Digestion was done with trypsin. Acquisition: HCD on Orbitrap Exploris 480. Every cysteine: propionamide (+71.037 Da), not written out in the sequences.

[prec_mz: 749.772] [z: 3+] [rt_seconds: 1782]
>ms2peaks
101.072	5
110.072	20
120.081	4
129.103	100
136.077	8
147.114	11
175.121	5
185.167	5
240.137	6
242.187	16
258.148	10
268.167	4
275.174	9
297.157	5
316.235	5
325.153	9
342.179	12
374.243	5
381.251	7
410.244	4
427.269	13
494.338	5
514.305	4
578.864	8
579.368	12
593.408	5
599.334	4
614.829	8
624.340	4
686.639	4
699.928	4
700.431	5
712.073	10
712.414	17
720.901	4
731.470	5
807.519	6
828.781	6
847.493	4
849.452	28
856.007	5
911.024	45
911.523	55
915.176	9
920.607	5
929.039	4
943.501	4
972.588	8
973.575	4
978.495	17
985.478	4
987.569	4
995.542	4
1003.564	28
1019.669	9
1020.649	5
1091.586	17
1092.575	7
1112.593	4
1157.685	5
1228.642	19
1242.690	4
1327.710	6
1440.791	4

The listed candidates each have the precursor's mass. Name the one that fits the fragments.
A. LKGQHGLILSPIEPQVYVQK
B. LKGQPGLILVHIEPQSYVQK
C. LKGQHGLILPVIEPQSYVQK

It's B: LKGQPGLILVHIEPQSYVQK. Matched b and y ions: 8 for A, 22 for B and 14 for C.

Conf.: confident
Annotated peaks: 101.072 is Q immonium, 110.072 is H immonium, 129.103 is y1-H2O, 136.077 is Y immonium, 147.114 is y1, 242.187 is b2, 258.148 is y2-NH3, 268.167 is int(PGL), 275.174 is y2, 374.243 is y3, 381.251 is int(PGLI), 410.244 is b4-NH3, 427.269 is b4, 494.338 is int(PGLIL), 578.864 is b11^2, 579.368 is b11^2 M+1, 593.408 is int(PGLILV), 614.829 is y10^2, 624.340 is y5, 699.928 is b13^2, 700.431 is b13^2 M+1, 712.073 is y19^3, 712.414 is y19^3 M+1, 720.901 is y12^2, 807.519 is b8, 847.493 is b16-NH3^2, 849.452 is y7, 856.007 is b16^2, 911.024 is y16^2, 911.523 is y16^2 M+1, 920.607 is b9, 978.495 is y8, 1003.564 is y18^2, 1019.669 is b10, 1091.586 is y9, 1228.642 is y10, 1327.710 is y11, 1440.791 is y12